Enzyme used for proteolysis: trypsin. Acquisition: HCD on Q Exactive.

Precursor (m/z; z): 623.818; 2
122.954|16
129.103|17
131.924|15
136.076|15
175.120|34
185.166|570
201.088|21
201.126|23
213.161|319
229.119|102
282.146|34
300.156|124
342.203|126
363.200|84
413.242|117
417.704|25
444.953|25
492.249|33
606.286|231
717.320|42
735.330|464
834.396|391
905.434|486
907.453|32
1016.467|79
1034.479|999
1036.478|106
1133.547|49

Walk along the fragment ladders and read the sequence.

The neutral mass calculated from the precursor m/z 623.818 and charge 2+ is 1245.621 Da.

y ladder, starting at 19.018 for water plus a proton, read from the C-terminus:
y1 175.120: +156.102 = R
y3 363.200: +188.080 = a mass that would fit G + M, or S + T
y5 606.286: +243.086 = a mass that would fit D + Q, or E + N, or G + W
y6 735.330: +129.044 = E
y7 834.396: +99.066 = V
y8 905.434: +71.038 = A
y9 1034.479: +129.045 = E
y10 1133.547: +99.068 = V
From the last y ion up to MH+: 113.08 = L/I

b series (read from the N-terminus; start 1.007, a proton):
b2 213.161: +212.154 = a mass that would fit L/I + V
b3 342.203: +129.042 = E
b4 413.242: +71.039 = A

Putting the steps together: LVEAVE{243.086}{188.080}R. This is not a full sequence. I and L are not distinguished.

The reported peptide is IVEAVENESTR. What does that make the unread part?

- NE: calculated 243.086, observed 243.086
- ST: calculated 188.080, observed 188.080
The peptide's calculated mass is 1245.620 Da.

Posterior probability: 99%
What each peak is: 175.120 (y(1)), 185.166 (a(2)), 201.088 (internal EA), 201.126 (internal VE-CO), 213.161 (b(2)), 229.119 (internal VE), 282.146 (internal VEA-H2O), 300.156 (internal VEA), 342.203 (b(3)), 363.200 (y(3)), 413.242 (b(4)), 417.704 (y(7)(2+)), 606.286 (y(5)), 717.320 (y(6)-H2O), 735.330 (y(6)), 834.396 (y(7)), 905.434 (y(8)), 1016.467 (y(9)-H2O), 1034.479 (y(9)), 1133.547 (y(10))